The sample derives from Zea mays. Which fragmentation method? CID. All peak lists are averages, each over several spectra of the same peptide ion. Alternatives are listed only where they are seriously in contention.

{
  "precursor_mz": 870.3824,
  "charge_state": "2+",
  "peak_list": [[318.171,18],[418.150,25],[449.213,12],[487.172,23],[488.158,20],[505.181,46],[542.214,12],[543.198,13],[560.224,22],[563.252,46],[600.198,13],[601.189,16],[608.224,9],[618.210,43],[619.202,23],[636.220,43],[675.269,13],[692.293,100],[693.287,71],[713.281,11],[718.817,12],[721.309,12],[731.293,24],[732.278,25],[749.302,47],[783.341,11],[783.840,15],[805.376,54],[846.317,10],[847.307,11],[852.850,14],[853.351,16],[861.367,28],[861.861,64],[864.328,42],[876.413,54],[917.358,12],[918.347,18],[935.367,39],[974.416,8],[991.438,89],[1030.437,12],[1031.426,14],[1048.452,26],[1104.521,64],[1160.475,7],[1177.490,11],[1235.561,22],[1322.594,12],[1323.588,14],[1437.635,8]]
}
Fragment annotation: y3 (318.171) | y4 (449.213) | y5 (563.252) | y6 (692.293) | y7 (805.376) | y8 (876.413) | y9 (991.438) | y10 (1104.521) | y11 (1235.561) | y12 (1322.594) | y13(2+) (718.817) | y14(2+) (783.341) | b4 (418.150) | b5 (505.181) | b6 (636.220) | b7 (749.302) | b8 (864.328) | b9 (935.367) | b10 (1048.452) | b11 (1177.490) | y6-NH3 (675.269) | y9-NH3 (974.416) | b5-H2O (487.172) | b5-NH3 (488.158) | b6-H2O (618.210) | b7-H2O (731.293) | b7-NH3 (732.278) | b8-H2O (846.317) | b8-NH3 (847.307) | b9-H2O (917.358) | b9-NH3 (918.347) | b10-H2O (1030.437) | b10-NH3 (1031.426) | a6 (608.224) | a7 (721.309) | p-H2O(2+) (861.367) | p-NH3(2+) (861.861) | b6-H2O isotope (619.202) | y6 isotope (693.287) | y14(2+) isotope (783.840) | y12 isotope (1323.588)
Best match: SSENSMLDAIENMNGK
Est. probability: 0.99
Formula: C68H114N20O29S2
Calculated monoisotopic mass: 1738.7502 Da
Share of listed intensity explained: 90%
Bonds covered: 12 of 15
Organism: Zea mays
Residues whose order the peaks leave open: N14-K16